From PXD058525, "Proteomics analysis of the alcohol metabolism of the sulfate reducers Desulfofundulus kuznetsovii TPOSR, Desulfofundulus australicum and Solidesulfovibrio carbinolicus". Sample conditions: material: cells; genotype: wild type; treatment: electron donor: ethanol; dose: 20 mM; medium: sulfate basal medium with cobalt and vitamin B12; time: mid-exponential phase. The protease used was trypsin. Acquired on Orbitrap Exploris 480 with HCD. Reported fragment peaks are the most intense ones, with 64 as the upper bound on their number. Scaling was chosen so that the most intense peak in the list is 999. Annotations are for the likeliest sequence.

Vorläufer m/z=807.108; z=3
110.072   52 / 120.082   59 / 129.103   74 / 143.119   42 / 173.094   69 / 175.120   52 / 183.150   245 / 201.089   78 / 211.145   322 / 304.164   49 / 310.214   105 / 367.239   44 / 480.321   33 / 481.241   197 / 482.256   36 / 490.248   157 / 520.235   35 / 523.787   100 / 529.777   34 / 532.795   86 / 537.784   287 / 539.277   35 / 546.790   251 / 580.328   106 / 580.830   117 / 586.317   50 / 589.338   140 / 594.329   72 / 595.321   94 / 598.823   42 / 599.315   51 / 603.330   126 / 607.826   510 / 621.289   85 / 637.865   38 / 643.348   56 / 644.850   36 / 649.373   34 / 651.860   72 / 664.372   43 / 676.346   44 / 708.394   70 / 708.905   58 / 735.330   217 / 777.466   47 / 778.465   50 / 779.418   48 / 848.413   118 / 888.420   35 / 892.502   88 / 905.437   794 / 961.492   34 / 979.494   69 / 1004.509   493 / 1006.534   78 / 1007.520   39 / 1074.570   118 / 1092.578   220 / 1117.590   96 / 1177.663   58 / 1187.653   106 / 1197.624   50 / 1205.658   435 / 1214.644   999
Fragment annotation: y1+ +R at 175.120, y2+ +E at 304.164, y4+ +SE at 520.235, y5+ +T at 621.289, y6+ +N at 735.330, y7+ +L at 848.413, y8+ +G at 905.437, y9+ +V at 1004.509, y10+ +L at 1117.590, y11+ +P at 1214.644, y11++ at 607.826, y12++ +I at 664.372, b2+ +EA at 201.089, b9+ at 979.494, b9++ at 490.248, b10+ +L at 1092.578, b10++ at 546.790, b11+ +I at 1205.658, b11++ at 603.330, b12++ +P at 651.860, b13++ +L at 708.394, y8-NH3+ at 888.420, y11-NH3+ at 1197.624, y11-H2O++ at 598.823, y11-NH3++ at 599.315, b5-H2O+ at 539.277, b6-H2O+ at 676.346, b9-H2O+ at 961.492, b9-H2O++ at 481.241, b10-H2O+ at 1074.570, b10-H2O++ at 537.784, b11-H2O+ at 1187.653, b11-H2O++ at 594.329, b12-NH3++ at 643.348, a2+ at 173.094, a11+ at 1177.663, internal-IP-CO at 183.150, internal-IP at 211.145, internal-PLV at 310.214, internal-PLVG at 367.239, internal-PLVGL at 480.321, imm. H at 110.072
Possible peptides:
1. EALDKHGLDLIPLVGLNTSEER	confident, 99%
Formula: C105H175N29O36
Explained intensity: 83%
Bond coverage: 13 of 21
Protein: Tryptophan synthase alpha chain (trpA, A0A4P6HPG4)
Order not fixed by the main ion series: E1-A2, L3-D9, S19-E20